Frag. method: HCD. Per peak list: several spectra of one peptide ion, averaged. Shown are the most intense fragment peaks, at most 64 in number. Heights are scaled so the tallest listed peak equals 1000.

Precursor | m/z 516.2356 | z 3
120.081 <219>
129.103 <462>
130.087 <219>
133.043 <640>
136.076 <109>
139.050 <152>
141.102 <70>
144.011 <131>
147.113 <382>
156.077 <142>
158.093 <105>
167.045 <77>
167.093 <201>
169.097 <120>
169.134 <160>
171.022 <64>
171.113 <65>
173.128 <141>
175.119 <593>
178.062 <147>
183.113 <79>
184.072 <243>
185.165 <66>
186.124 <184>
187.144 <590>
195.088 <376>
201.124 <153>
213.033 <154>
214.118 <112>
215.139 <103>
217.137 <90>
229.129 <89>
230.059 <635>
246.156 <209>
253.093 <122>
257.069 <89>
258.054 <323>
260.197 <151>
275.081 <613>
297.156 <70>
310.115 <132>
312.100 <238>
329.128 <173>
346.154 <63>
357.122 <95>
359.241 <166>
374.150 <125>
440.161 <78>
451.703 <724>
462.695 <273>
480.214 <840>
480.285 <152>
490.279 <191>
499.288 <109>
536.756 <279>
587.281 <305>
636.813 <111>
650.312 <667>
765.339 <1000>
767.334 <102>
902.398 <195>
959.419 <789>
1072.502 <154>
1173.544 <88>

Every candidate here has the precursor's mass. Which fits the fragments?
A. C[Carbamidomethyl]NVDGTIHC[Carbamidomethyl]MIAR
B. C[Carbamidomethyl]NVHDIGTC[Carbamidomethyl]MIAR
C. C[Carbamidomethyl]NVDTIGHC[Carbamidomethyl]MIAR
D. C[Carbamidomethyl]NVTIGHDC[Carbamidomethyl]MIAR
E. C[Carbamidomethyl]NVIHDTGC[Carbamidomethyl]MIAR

Candidate D. Series b and y, matched ions: 10 for A, 10 for B, 10 for C, 17 for D and 10 for E.

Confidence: near certain, 99%
Fragment annotation: y(1) at 175.12; y(2) at 246.16; y(3) at 359.24; y(4) at 490.28; y(5) at 650.31; y(6) at 765.34; y(7) at 902.40; y(7)++ at 451.70; y(8) at 959.42; y(8)++ at 480.21; y(9) at 1072.50; y(9)++ at 536.76; y(10) at 1173.54; y(10)++ at 587.28; y(11)++ at 636.81; b(2) at 275.08; b(3) at 374.15; y(1)-NH3 at 158.09; y(2)-NH3 at 229.13; b(2)-H2O at 257.07; b(2)-NH3 at 258.05; b(3)-NH3 at 357.12; a(1) at 133.04; a(3) at 346.15; GH-CO internal at 167.09; IG internal at 171.11; VT-CO internal at 173.13; VT-H2O internal at 183.11; NV-CO internal at 186.12; TI-CO internal at 187.14; GH internal at 195.09; VT internal at 201.12; NV internal at 214.12; TI internal at 215.14; HD internal at 253.09; GHD internal at 310.12